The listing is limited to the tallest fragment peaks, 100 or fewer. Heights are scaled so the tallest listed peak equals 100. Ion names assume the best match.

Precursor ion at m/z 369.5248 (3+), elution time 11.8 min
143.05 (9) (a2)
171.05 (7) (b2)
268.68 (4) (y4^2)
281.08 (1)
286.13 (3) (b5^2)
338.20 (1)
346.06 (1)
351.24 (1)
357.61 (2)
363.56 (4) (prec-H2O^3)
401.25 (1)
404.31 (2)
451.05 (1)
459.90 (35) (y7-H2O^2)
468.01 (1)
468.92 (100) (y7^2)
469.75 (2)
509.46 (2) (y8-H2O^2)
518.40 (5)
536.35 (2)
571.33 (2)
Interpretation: AVERDPTYR
Reliability: secure
Monoisotopic mass: 1105.5516 Da
Error: +0.9 ppm
Matched intensity: 87%
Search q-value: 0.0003
Residues whose order the peaks leave open: A1-V2, E3-D5, P6-R9

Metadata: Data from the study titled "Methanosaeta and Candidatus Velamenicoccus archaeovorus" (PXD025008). Recorded for this sample: run type: fraction series; organism: Methanosaeta and Candidatus Velamenicoccus archaeovorus (enrichment culture); material: cells; medium: methanogenic medium with limonene as carbon source; fraction: gel slice 02. The protein sample was treated with trypsin for digestion. Mass spectrometer: LTQ Orbitrap Velos. Fragmentation method: CID. Fragment m/z values are accurate only to about 0.5.